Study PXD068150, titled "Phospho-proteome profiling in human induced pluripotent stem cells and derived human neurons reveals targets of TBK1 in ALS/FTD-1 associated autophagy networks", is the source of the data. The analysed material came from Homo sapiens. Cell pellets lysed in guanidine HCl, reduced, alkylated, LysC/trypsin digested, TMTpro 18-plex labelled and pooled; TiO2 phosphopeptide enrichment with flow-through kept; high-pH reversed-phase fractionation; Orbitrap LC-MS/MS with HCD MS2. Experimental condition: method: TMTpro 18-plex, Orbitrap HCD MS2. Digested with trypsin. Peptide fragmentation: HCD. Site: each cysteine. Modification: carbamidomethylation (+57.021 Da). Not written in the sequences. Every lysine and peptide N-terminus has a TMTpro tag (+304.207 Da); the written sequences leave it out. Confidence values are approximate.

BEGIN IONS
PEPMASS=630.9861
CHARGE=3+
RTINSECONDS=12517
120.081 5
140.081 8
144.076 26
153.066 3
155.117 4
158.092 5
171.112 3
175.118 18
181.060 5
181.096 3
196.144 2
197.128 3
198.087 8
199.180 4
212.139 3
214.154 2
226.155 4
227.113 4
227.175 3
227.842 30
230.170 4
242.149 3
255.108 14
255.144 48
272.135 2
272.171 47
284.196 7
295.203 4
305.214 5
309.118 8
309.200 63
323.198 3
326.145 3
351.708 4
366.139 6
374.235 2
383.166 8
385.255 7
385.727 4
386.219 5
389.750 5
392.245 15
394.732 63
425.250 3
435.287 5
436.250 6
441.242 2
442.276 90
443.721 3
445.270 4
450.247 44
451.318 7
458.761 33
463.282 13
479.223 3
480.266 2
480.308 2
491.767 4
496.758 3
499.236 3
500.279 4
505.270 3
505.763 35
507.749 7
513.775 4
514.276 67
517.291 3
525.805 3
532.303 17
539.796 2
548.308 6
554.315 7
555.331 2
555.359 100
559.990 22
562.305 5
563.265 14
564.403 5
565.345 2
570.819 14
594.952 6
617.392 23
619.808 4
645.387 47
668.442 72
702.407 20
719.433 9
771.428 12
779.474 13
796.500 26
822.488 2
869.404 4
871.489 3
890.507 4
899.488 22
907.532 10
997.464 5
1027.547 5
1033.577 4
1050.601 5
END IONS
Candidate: SAS[Phospho]LGS[Phospho]QQLLGLPR (very strong, 99%)
Modifications: phosphorylation on S3 and phosphorylation on S6; Chemical formula: C69[13C]7H134N20[15N]2O29P2; Matched intensity: 46%; Backbone bonds with an ion: 9 of 13; Species: Homo sapiens; Measured neutral mass: 1889.936 Da
Peak identities:
- y_1-NH3, 158.092
- int. LG, 171.112
- y_1, 175.118
- int. LL-CO, 199.180
- int. QL-CO, 214.154
- int. LL, 227.175
- int. QL, 242.149
- y_2-NH3, 255.144
- y_2, 272.171
- int. LLG, 284.196
- intact tag, 305.214
- y_3, 385.255
- b_1, 392.245
- y_4-NH3, 425.250
- a_2, 435.287
- y_4, 442.276
- b_2-H2O, 445.270
- b_2, 463.282
- y_10-H3PO4++, 525.805
- b_3-H3PO4, 532.303
- y_5, 555.359
- b_4-H3PO4, 645.387
- y_6, 668.442
- b_5-H3PO4, 702.407
- y_7-NH3, 779.474
- y_7, 796.500
- b_6-H3PO4, 869.404
- y_8-NH3, 907.532
- b_7-H3PO4, 997.464
- y_10-H3PO4, 1050.601